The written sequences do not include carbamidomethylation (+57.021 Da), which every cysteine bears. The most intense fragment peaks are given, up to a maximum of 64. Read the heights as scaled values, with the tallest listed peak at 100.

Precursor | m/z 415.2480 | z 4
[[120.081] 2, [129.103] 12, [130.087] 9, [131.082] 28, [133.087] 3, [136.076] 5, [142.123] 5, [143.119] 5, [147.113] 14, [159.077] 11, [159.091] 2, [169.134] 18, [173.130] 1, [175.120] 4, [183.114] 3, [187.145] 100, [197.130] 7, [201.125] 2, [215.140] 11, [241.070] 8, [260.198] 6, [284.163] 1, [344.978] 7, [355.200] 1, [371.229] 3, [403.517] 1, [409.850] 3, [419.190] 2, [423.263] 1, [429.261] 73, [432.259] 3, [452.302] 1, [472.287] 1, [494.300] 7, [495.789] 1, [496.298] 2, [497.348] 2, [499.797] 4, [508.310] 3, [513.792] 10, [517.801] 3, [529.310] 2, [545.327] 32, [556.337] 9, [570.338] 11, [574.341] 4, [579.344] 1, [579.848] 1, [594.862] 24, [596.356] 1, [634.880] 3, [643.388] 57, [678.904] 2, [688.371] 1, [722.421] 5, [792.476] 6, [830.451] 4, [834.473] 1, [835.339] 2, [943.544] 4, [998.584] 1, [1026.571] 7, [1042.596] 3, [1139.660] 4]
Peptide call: TISAPVVRPKDAYIK
Confidence in the match: near certain
Mods: none
Calculated mass: 1656.9563 Da
Bond coverage: 11 of 14
Protein match: Protein Mdm4 (MDM4, O15151)
Observed mass: 1656.963 Da
Interpreted peaks:
- y1, 147.113
- y2, 260.198
- y3, 423.263
- y4, 494.300
- y7, 834.473
- y8^2, 495.789
- y9^2, 545.327
- y10^2, 594.862
- y11^2, 643.388
- y11^3, 429.261
- y12^2, 678.904
- y13^2, 722.421
- b2, 215.140
- y1-H2O, 129.103
- y1-NH3, 130.087
- y11-NH3^2, 634.880
- b2-H2O, 197.130
- b3-H2O, 284.163
- b4-H2O, 355.200
- a2, 187.145
- int. SA-CO, 131.082
- int. SA, 159.077
- int. IS-CO, 173.130
- int. IS-H2O, 183.114
- int. IS, 201.125
- int. PVVR, 452.302
- int. PKDAYI, 688.371
- Y immonium, 136.076

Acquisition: The sample is from Homo sapiens. Enzyme: trypsin. Fragmentation method: HCD.